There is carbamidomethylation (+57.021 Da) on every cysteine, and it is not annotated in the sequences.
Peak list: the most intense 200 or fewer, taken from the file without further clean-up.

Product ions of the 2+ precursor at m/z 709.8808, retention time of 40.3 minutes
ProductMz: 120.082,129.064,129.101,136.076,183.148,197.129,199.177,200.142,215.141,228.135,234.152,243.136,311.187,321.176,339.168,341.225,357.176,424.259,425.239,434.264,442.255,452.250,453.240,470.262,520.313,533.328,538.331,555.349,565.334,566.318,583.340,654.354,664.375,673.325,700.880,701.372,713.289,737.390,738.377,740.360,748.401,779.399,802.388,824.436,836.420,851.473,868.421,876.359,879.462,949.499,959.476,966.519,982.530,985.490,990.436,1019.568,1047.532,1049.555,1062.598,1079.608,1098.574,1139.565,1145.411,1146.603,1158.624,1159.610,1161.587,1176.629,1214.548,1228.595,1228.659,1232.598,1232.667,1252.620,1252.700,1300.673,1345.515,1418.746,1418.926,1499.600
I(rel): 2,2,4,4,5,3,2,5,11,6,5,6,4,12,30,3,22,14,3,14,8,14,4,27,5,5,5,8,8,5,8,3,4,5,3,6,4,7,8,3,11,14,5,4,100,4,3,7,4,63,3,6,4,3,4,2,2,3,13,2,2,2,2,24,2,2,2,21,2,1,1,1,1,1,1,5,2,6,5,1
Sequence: ELNLLGDMVLSSK (99%)
Modified residues: none
Theoretical neutral mass: 1417.7487 Da
Error: -1.1 ppm
Intensity explained: 70%
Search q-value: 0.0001
Measured neutral mass: 1417.747 Da
What each peak is:
129.101: y1-H2O
215.141: a2
228.135: internal LN
243.136: b2
321.176: y3
339.168: b3-H2O
357.176: b3
434.264: y4
452.250: b4-H2O
453.240: b4-NH3
470.262: b4
533.328: y5
555.349: a5
565.334: b5-H2O
566.318: b5-NH3
583.340: b5
664.375: y6
700.880: precursor-H2O²⁺
701.372: precursor-NH3²⁺
737.390: b7-H2O
738.377: b7-NH3
779.399: y7
836.420: y8
868.421: b8-H2O
949.499: y9
985.490: b9
1062.598: y10
1098.574: b10
1158.624: y11-H2O
1159.610: y11-NH3
1176.629: y11
1418.746: precursor

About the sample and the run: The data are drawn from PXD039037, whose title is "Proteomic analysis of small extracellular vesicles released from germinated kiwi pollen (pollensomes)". Sampled organism(s): Actinidia chinensis. EVs pelleted by ultracentrifugation (100000 g) from germination medium, lysed in RIPA, S-trap trypsin digestion, RP-HPLC (C18 microflow) on TripleTOF 6600+, data-dependent acquisition (Top 30). Protease used: trypsin. MS instrument: TripleTOF 6600.